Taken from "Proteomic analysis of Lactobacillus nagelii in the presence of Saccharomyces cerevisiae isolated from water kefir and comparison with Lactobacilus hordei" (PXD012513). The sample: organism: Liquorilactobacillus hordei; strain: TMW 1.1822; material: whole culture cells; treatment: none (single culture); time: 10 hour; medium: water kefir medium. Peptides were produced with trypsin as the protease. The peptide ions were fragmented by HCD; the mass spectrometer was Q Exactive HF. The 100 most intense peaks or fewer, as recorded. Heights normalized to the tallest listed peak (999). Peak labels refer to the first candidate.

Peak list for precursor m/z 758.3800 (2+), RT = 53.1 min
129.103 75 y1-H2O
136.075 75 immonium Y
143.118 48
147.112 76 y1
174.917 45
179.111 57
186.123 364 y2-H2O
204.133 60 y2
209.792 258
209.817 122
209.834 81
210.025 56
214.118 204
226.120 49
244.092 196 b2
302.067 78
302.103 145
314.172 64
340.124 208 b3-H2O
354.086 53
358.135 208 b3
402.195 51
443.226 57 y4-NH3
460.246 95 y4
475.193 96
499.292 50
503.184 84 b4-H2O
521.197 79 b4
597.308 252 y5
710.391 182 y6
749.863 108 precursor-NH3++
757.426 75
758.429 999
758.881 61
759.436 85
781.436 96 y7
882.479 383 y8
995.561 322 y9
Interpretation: ENNYLTALHQQGK
Conf.: 99%
Lower-ranked matches: nothing close
Modified residues: none | Chemical formula: C65H102N20O22 | Calculated monoisotopic mass: 1514.7478 Da | Precursor error: -1.5 ppm | Cleavages seen: 10 of 12 | Source protein: DNA mismatch repair protein MutS (mutS, A0A3Q8CSI7) | Species: Liquorilactobacillus hordei | Observed mass: 1514.745 Da | Order not fixed by the main ion series: E1-N2